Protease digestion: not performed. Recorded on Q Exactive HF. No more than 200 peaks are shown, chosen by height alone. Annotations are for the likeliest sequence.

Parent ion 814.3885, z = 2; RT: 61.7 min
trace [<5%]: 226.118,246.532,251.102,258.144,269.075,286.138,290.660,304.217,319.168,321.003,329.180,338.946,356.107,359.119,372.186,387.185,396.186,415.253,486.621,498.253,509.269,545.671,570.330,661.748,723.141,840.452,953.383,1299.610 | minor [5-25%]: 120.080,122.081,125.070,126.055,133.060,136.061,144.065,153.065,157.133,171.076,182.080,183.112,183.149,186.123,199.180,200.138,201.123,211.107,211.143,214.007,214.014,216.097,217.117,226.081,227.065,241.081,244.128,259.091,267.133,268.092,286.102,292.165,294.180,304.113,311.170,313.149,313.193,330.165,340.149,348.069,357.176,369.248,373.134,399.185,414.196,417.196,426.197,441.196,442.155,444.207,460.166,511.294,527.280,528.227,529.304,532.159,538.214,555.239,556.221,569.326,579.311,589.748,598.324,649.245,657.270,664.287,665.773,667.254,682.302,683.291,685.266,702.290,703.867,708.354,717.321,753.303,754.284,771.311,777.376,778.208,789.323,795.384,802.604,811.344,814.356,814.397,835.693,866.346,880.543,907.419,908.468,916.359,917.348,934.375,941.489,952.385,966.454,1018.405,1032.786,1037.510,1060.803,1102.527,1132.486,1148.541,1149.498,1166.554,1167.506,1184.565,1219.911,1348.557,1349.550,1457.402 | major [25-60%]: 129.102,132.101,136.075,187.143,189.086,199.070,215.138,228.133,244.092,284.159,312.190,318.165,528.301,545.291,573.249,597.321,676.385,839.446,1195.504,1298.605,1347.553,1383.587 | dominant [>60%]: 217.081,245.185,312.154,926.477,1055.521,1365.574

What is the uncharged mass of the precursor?
Neutral mass = 2 × (m/z − 1.00728) = 1626.762 Da.

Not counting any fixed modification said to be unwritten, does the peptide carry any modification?
Nope.

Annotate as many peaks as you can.
245.19 (y2) | 312.15 (b3-H2O) | 217.08 (b2) | 1055.52 (y9) | 1365.57 (b12-H2O) | 926.48 (y8) | 676.39 (y6) | 573.25 (b5) | 1195.50 (b10) | 244.09 (internal NE) | 189.09 (a2) | 132.10 (y1) | 839.45 (y7) | 1298.61 (y11) | 199.07 (b2-H2O) | 136.08 (immonium Y) | 1383.59 (b12) | 215.14 (internal TL) | 228.13 (internal LN) | 187.14 (internal TL-CO) | 444.21 (b4) | 373.13 (internal NEE) | 330.17 (b3) | 226.08 (internal NE-H2O) | 952.39 (b8) | 1037.51 (y9-H2O) | 1167.51 (a10) | 934.38 (b8-H2O) | 683.29 (b12-H2O^2) | 1184.57 (y10) | 417.20 (internal DSTL) | 460.17 (internal NEES) | 702.29 (b6) | 286.10 (internal DST-H2O) | 357.18 (internal LNE) | 292.17 (internal YK) | 685.27 (b6-NH3) | 216.10 (internal NE-CO) | 259.09 (internal EE) | 426.20 (b4-H2O) | 200.14 (internal LN-CO) | 771.31 (b7-H2O) | 555.24 (b5-H2O) | 1166.55 (y10-H2O) | 244.13 (internal KD) | 908.47 (y8-H2O) | 311.17 (internal TLN-H2O) | 304.11 (internal DST) | 589.75 (b10-NH3^2) | 556.22 (b5-NH3) | 789.32 (b7) | 241.08 (internal EE-H2O) | 251.10 (internal SY) | 840.45 (y7 M+1) | 415.25 (y4-H2O) | 329.18 (internal TLN) | 953.38 (b8 M+1) | 1299.61 (y11 M+1)

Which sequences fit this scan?
DTLNEESYKDSTLI
ID confidence: 0.99

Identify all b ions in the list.
b2, b3, b4, b5, b6, b7, b8, b10 and b12.